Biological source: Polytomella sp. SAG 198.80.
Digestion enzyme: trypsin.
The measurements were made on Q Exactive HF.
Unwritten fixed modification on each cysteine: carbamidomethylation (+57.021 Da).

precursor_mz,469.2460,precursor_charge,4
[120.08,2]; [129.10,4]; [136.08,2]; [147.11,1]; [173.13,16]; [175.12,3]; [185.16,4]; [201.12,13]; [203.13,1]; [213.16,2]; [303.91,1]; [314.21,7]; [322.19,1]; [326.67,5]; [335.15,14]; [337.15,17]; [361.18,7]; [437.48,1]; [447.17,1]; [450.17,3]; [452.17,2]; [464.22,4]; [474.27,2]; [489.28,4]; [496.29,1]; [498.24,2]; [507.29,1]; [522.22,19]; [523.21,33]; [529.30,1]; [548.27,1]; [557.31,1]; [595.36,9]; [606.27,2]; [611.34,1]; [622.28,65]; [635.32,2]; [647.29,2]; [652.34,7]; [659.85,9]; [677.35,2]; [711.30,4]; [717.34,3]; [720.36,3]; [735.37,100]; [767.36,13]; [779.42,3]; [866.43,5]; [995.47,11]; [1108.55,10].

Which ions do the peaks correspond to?
y6: 767.36
y8: 995.47
y9: 1108.55
y11 2+: 659.85
y3: 361.18
y5: 652.34
y7: 866.43
y5 2+: 326.67
y4: 489.28
y1: 175.12
imm. Y: 136.08
y8 2+: 498.24
b7-H2O: 635.32

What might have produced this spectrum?
#1 AGPSDKPLIEVDYKGER (confidence 0.99)